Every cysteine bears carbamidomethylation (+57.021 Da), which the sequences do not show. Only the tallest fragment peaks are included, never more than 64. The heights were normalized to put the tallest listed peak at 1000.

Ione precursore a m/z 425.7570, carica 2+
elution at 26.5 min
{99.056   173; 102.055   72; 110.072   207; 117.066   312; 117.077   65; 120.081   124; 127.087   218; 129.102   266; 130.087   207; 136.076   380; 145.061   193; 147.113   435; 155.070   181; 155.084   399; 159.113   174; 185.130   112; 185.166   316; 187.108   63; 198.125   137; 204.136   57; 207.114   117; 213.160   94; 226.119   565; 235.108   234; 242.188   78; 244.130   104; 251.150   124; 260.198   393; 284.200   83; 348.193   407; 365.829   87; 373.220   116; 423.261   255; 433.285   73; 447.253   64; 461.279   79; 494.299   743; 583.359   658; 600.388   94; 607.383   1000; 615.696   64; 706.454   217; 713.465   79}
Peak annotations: [(147.11, "y1 +K"), (260.20, "y2 +I"), (423.26, "y3 +Y"), (494.30, "y4 +A"), (607.38, "y5 +I"), (706.45, "y6 +V"), (145.06, "b2 +GS"), (244.13, "b3 +V"), (129.10, "y1-H2O"), (130.09, "y1-NH3"), (242.19, "y2-H2O"), (226.12, "b3-H2O"), (117.07, "a2"), (159.11, "SV-CO internal"), (185.13, "IA internal"), (185.17, "VI-CO internal"), (187.11, "SV internal"), (207.11, "AY-CO internal"), (213.16, "VI internal"), (235.11, "AY internal"), (284.20, "VIA internal"), (348.19, "IAY internal"), (461.28, "IAYI internal"), (136.08, "imm. Y")]
Hits:
- GSVIAYIK, 99%
PTMs: none
Elemental formula: C40H67N9O11
Monoisotopic mass: 849.4960 Da
Share of listed intensity explained: 70%
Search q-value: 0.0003
Observed mass: 849.499 Da

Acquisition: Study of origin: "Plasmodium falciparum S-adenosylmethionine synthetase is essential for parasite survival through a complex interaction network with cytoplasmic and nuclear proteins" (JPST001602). Conditions of this sample: organism: Plasmodium falciparum; strain: NF54; extract: streptavidin pull-down of biotinylated proteins; method: nanoLC-MS/MS Orbitrap Exploris 480 DDA positive mode. The enzyme used for digestion was trypsin. Peptides were fragmented with HCD.